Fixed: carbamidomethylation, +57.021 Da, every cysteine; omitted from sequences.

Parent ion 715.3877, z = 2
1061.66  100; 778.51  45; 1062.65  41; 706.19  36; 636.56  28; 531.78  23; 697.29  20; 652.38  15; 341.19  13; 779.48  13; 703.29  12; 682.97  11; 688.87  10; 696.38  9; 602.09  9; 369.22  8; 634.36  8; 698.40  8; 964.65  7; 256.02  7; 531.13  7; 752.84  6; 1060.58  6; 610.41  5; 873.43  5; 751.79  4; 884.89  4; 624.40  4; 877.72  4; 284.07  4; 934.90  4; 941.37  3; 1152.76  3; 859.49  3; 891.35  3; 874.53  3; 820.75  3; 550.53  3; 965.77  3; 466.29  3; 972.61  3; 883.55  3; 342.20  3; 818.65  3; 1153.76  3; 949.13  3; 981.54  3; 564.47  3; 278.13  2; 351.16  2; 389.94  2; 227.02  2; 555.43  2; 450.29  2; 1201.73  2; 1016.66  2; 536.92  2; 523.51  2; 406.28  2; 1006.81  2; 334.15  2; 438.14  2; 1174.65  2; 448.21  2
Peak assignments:
| m/z | ion |
|---|---|
| 278.13 | y(2) |
| 406.28 | y(3) |
| 610.41 | y(5) |
| 778.51 | y(7) |
| 389.94 | y(7)(2+) |
| 964.65 | y(8) |
| 1061.66 | y(9) |
| 531.78 | y(9)(2+) |
| 636.56 | y(11)(2+) |
| 369.22 | b(4) |
| 466.29 | b(5) |
| 652.38 | b(6) |
| 1152.76 | b(11) |
| 634.36 | b(6)-18 |
| 859.49 | b(9)-18 |
| 624.40 | a(6) |
| 341.19 | a(4) or y(6)(2+) |
| 706.19 | parent-18(2+) |
| 779.48 | y(7)+i |
| 965.77 | y(8)+i |
| 1062.65 | y(9)+i |
| 1153.76 | b(11)+i |
Plausible peptides:
1) TGPLPWPAGFQPR[Label:13C(6)] (0.99)
Modified residues: a heavy SILAC label on R13 | Elemental formula: C62[13C]6H98N18O16 | Error: -0.1 ppm | Cleavages seen: 7 of 12 | From protein: Lethal(2) giant larvae protein homolog 1 (LLGL1, Q15334) | Measured neutral mass: 1428.761 Da | Order not shown by the fragments: T1-G2, P3-L4, P7-A8, G9-F10, P12-R13

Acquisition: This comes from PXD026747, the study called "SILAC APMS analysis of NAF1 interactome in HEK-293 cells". Source organism: Homo sapiens. Protein cleavage by trypsin. Instrument: LTQ Orbitrap Elite. Fragment masses are of low resolution, good to about 0.5 m/z.